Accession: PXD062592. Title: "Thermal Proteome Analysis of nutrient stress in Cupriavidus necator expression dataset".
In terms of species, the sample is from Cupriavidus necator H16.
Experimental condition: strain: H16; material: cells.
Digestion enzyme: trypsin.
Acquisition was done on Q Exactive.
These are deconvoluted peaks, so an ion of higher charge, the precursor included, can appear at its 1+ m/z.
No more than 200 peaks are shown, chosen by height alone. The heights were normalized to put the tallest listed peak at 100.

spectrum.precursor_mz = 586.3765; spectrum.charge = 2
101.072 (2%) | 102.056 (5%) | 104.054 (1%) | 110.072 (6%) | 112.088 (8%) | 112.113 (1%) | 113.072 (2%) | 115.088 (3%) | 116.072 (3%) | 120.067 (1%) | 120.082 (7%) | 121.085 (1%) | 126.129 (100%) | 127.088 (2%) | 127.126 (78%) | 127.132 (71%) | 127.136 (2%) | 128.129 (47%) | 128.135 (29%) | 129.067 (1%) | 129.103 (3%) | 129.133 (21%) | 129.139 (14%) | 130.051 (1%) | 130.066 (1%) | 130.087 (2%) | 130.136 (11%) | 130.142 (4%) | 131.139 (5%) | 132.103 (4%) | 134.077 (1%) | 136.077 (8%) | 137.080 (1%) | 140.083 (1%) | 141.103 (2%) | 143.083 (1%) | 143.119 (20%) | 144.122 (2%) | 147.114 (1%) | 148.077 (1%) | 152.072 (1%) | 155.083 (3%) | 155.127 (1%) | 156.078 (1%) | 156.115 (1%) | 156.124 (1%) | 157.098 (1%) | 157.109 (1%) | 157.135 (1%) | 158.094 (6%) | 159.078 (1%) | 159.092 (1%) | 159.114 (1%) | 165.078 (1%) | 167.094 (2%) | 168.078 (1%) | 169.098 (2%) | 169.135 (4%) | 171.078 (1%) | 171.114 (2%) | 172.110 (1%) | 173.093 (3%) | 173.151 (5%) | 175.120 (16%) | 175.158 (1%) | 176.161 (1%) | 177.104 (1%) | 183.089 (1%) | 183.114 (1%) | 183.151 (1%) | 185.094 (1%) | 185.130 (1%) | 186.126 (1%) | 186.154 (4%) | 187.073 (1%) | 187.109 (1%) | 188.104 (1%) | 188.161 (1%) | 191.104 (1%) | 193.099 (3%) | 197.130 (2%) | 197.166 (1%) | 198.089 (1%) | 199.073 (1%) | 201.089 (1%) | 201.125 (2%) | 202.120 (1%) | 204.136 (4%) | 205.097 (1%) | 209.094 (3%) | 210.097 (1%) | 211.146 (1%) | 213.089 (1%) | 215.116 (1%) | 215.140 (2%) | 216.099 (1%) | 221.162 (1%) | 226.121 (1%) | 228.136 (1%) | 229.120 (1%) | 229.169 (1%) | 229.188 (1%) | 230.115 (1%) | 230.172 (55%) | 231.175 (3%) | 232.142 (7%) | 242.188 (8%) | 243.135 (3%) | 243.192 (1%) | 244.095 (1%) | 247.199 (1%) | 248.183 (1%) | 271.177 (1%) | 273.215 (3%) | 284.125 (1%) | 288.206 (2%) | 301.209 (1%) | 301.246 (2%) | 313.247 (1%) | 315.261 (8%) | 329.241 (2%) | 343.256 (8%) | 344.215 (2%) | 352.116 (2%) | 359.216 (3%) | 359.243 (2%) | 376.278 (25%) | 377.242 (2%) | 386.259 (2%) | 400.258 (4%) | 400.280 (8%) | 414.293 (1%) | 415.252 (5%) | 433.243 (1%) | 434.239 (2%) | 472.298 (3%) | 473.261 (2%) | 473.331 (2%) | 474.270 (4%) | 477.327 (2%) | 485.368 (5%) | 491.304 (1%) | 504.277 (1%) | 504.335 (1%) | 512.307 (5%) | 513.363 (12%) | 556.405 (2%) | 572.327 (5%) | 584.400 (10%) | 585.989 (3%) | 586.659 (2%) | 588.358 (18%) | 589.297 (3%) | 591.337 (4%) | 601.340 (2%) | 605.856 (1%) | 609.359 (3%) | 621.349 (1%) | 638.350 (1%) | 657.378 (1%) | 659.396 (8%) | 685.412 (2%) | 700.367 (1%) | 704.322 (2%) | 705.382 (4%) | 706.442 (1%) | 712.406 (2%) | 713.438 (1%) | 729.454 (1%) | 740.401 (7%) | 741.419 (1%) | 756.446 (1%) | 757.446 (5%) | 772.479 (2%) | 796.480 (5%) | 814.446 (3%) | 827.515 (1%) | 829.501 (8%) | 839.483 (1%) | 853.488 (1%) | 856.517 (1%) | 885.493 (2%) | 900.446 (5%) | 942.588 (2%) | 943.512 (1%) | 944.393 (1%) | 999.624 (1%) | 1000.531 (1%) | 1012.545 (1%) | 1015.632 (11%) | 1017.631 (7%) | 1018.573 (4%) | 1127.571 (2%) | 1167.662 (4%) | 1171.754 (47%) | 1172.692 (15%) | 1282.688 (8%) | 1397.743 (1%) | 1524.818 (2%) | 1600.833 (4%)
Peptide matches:
* (+229.16)-LGLAPDK(+229.16) - 0.99
Chemical formula: C48[13C]8H96N10[15N]2O14
Matched intensity: 60%
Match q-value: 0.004
Termini: one end was not made by the enzyme
Identified fragments: 126.129 is reporter | 127.126 is reporter | 127.132 is reporter | 127.136 is reporter | 128.129 is reporter | 128.135 is reporter | 129.133 is reporter | 129.139 is reporter | 130.136 is reporter | 130.142 is reporter | 131.139 is reporter | 230.172 is whole tag | 231.175 is whole tag isotope | 284.125 is internal-APD | 315.261 is a1 | 343.256 is b1 | 376.278 is y1 | 400.280 is b2 | 415.252 is y6^2 | 485.368 is a3 | 491.304 is y2 | 513.363 is b3 | 556.405 is a4 | 584.400 is b4 | 588.358 is y3 | 659.396 is y4 | 772.479 is y5 | 796.480 is b6 | 829.501 is y6 | 1171.754 is p